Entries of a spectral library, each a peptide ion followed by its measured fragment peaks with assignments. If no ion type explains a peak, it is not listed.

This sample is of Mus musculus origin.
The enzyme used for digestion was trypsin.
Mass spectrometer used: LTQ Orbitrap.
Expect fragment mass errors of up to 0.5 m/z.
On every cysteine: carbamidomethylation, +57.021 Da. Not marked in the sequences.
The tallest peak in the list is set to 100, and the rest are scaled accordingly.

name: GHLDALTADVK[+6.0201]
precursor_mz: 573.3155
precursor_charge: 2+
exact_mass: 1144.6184
peakList:
  252.2: 30  # y2
  290.3: 10  # b3-H2O
  308.2: 27  # b3
  423.2: 13  # b4
  494.2: 13  # b5
  539.4: 17  # y5
  544.9: 9  # y10²⁺
  564.3: 34  # precursor-H2O²⁺
  607.3: 12  # b6
  723.4: 18  # y7
  761.4: 7  # b8-H2O
  838.5: 70  # y8
  894.3: 62  # b9
  895.3: 8  # b9 13C
  951.3: 100  # y9
  993.5: 8  # b10
Estimated confidence: 0.99

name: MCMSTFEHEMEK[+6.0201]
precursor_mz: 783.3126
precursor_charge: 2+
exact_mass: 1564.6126
peakList:
  292.0: 28  # b2
  413.2: 19  # y3
  423.1: 14  # b3
  542.3: 14  # y4
  637.8: 30  # y10²⁺
  679.3: 42  # y5
  718.0: 50  # y11²⁺
  774.6: 69  # precursor-H2O²⁺
  808.5: 25  # y6
  955.4: 53  # y7
  1024.2: 23  # b8
  1056.4: 38  # y8
  1143.5: 100  # y9
  1144.5: 19  # y9 13C
  1153.4: 26  # b9
  1274.6: 84  # y10
  1275.7: 27  # y10 13C
  1284.3: 29  # b10
  1413.4: 40  # b11
  1414.5: 11  # b11 13C
Estimated confidence: 0.99

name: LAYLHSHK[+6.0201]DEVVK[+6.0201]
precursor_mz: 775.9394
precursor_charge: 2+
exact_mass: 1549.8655
peakList:
  433.2: 5  # a4
  480.3: 12  # y4
  570.4: 7  # a5
  595.3: 5  # y5
  598.2: 15  # b5
  602.5: 8  # y10²⁺
  650.2: 22  # b11²⁺
  667.2: 6  # b6-H2O
  684.0: 16  # y11²⁺
  700.0: 100  # b12²⁺
  729.6: 11  # y6
  767.1: 38  # precursor-H2O²⁺
  822.5: 6  # b7
  866.4: 12  # y7
  935.3: 5  # y8-H2O
  953.4: 30  # y8
  956.4: 7  # b8
  1053.4: 15  # b9-H2O
  1071.4: 9  # b9
  1090.6: 26  # y9
  1200.4: 6  # b10
  1299.5: 13  # b11
  1300.5: 4  # b11 13C
  1398.6: 8  # b12
Estimated confidence: 0.99

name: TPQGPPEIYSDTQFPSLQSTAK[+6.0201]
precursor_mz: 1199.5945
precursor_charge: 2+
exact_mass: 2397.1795
peakList:
  523.4: 5  # y5-NH3
  740.4: 5  # y7
  802.5: 9  # b8-H2O
  820.5: 11  # b8
  821.4: 5  # b8 13C
  837.6: 88  # y8 or y15-H2O²⁺
  965.5: 9  # b9-H2O
  983.6: 11  # b9
  984.6: 49  # y9
  985.5: 16  # y9 13C
  1008.3: 100  # y18²⁺
  1027.6: 4  # y19-H2O²⁺
  1036.5: 21  # y19²⁺
  1095.6: 7  # y10-NH3
  1100.8: 38  # y20²⁺
  1112.6: 8  # y10
  1149.0: 12  # y21²⁺
  1167.5: 6  # b11-H2O
  1185.5: 27  # b11
  1186.6: 15  # b11 13C
  1213.7: 35  # y11
  1214.7: 9  # y11 13C
  1328.7: 14  # y12
  1329.7: 6  # y12 13C
  1396.6: 9  # b13-H2O
  1414.6: 19  # b13
  1415.7: 41  # y13
  1416.7: 17  # y13 13C
  1543.8: 22  # b14-H2O
  1544.7: 17  # b14-H2O 13C
  1560.9: 5  # y14-H2O
  1561.6: 33  # b14
  1562.6: 25  # b14 13C
  1578.8: 52  # y14
  1579.7: 27  # y14 13C
  1691.8: 15  # y15
  1692.9: 10  # y15 13C
  1858.9: 7  # b17
  1918.0: 10  # y17
Estimated confidence: 0.99

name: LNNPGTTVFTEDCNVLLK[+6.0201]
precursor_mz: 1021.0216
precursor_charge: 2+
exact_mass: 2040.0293
peakList:
  379.4: 3  # y3
  580.3: 3  # b6-NH3
  680.3: 3  # b7-H2O
  681.3: 5  # b7-NH3
  698.4: 3  # b7
  752.4: 12  # y6
  780.5: 14  # b8-NH3
  797.3: 10  # b8
  841.5: 22  # y15-H2O²⁺
  850.5: 100  # y15²⁺
  867.3: 17  # y7
  898.5: 15  # y16-H2O²⁺
  907.5: 24  # y16²⁺
  927.6: 6  # b9-NH3
  944.7: 6  # b9
  996.6: 15  # y8
  1097.6: 30  # y9
  1174.6: 5  # b11
  1244.6: 77  # y10
  1289.5: 5  # b12
  1343.6: 23  # y11
  1444.7: 21  # y12
  1602.7: 3  # y14
  1644.6: 3  # b15-H2O
  1645.6: 4  # b15-NH3
  1662.5: 11  # b15
  1681.8: 4  # y15-H2O
  1699.9: 20  # y15
  1775.7: 4  # b16
  1888.8: 4  # b17
Estimated confidence: 0.99

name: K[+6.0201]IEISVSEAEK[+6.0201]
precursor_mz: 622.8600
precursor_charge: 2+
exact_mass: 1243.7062
peakList:
  248.4: 4  # b2
  282.1: 5  # y2
  353.3: 8  # y3
  359.3: 5  # b3-H2O
  360.3: 6  # b3-NH3
  377.3: 5  # b3
  472.3: 4  # b4-H2O
  482.2: 4  # y4
  490.5: 10  # b4 or y9-H2O²⁺
  569.2: 23  # y5
  577.2: 10  # b5
  613.7: 58  # precursor-H2O²⁺
  668.6: 11  # y6
  676.5: 11  # b6
  755.4: 55  # y7
  756.4: 8  # y7 13C
  868.5: 37  # y8
  869.6: 7  # y8 13C
  892.5: 13  # b8
  963.5: 6  # b9
  964.5: 4  # b9 13C
  997.5: 100  # y9
  998.5: 25  # y9 13C
  1092.5: 19  # b10
  1110.6: 74  # y10
  1111.5: 15  # y10 13C
Estimated confidence: 0.99